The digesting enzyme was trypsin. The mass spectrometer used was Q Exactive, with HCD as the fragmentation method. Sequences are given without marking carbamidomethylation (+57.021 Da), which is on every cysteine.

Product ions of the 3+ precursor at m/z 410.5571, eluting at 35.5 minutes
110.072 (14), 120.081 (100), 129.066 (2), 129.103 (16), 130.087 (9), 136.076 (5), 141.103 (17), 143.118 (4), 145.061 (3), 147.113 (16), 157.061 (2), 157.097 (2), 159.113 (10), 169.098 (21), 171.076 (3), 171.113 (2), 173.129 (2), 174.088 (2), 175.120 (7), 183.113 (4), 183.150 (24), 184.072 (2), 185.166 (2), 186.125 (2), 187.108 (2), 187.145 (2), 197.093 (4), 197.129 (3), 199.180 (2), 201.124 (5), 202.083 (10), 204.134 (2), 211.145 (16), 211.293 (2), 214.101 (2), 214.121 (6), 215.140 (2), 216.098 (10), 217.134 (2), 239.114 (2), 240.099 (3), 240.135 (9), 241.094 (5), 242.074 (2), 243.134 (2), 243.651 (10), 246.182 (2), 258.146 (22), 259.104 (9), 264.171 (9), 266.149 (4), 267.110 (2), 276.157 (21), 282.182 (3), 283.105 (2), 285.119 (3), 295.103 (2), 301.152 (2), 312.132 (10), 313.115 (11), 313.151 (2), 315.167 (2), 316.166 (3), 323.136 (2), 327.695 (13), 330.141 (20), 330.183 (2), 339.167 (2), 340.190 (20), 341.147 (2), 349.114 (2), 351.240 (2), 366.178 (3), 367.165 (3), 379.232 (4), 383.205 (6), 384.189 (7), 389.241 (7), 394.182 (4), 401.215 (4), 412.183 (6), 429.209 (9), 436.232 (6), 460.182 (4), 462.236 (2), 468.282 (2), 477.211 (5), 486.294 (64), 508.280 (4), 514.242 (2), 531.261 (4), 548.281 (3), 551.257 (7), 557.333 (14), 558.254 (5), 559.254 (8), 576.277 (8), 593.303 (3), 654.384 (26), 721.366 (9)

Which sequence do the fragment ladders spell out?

Given a precursor m/z of 410.5571 and a charge of 3+, the neutral mass equals 1228.649 Da.

Start at 19.018 (water plus a proton) and follow the y series from the C-terminus:
y1 147.113: +128.095 = K
y2 276.157: +129.044 = E
y3 389.241: +113.084 = L/I
y4 486.294: +97.053 = P
y5 557.333: +71.039 = A
y6 654.384: +97.051 = P
From the last y ion to the whole peptide (MH+): 575.27 = residues left unassigned

Series: b; read from: N-terminus; start: a proton (1.007):
b2 214.121: +213.114 = possibly G + R, or N + V
b3 301.152: +87.031 = S
b? 429.209: +128.057 = possibly Q, or A + G
b? 576.277: +147.068 = F

The steps fix {213.114}S{128.057}FPAPLEK, where a mass stands for residues that they leave open. Mass does not tell L from I, so L stands for either.

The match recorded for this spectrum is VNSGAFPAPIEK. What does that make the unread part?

213.114 = VN (calculated 213.111)
128.057 = GA (calculated 128.059)
Whole peptide: calculated 1228.645 Da, measured 1228.649.

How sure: 99%
Assignments: 120.081 imm. F; 486.294 y4; 654.384 y6; 183.150 internal PI-28; 258.146 y2-18; 276.157 y2; 169.098 internal PA; 330.141 internal NSGA; 340.190 internal PIE; 141.103 internal PA-28; 211.145 internal PI; 129.103 y1-18; 147.113 y1; 557.333 y5; 327.695 y6^2+; 216.098 internal SGA; 243.651 y4^2+; 202.083 internal NS; 259.104 internal NSG; 429.209 b5; 130.087 y1-17; 576.277 b6; 559.254 b6-17; 389.241 y3; 214.121 b2; 412.183 b5-17; 241.094 internal NSG-18; 508.280 internal PAPIE; 266.149 internal PAP; 197.093 b2-17; 379.232 internal PAPI; 401.215 a5; 145.061 internal SG; 548.281 a6; 316.166 internal AFP; 282.182 internal API; 129.066 internal GA; 186.125 a2; 184.072 internal NS-18; 215.140 internal IE-28; 341.147 b4-17; 468.282 y4-18; 174.088 internal NS-28; 301.152 b3; 243.134 internal IE